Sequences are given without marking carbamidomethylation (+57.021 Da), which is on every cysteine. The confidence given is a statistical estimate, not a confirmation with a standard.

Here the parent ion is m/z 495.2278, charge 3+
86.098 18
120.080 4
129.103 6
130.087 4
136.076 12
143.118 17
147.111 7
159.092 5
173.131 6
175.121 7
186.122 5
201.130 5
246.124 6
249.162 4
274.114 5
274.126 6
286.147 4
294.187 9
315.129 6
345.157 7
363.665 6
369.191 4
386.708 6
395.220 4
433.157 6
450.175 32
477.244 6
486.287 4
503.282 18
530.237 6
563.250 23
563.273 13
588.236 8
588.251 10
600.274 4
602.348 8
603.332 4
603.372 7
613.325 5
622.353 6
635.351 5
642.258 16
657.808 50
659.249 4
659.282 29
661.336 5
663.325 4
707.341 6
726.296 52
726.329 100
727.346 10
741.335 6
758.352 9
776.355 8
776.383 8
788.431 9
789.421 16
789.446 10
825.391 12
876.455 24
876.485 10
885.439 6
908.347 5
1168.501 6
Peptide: CLAENAVYLCDR (0.99)
Elemental formula: C61H98N18O21S2 | Monoisotopic mass: 1482.6595 Da | Intensity explained: 42% | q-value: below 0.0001 | Order not shown by the fragments: C1-L2, E4-N5, C10-D11
Explained peaks: 726.329 [y5] | 450.175 [y3] | 659.282 [b6] | 563.250 [y4] | 86.098 [imm L/I] | 642.258 [b6-17] | 136.076 [imm Y] | 825.391 [y6] | 588.251 [b5] | 758.352 [b7] | 345.157 [b3] | 175.121 [y1] | 246.124 [a2] | 363.665 [y5^2] | 741.335 [b7-17] | 274.126 [b2] | 433.157 [y3-17] | 315.129 [int. AEN]

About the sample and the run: The biological source of the sample is Homo sapiens. Protease: trypsin. These spectra were measured on TripleTOF 5600.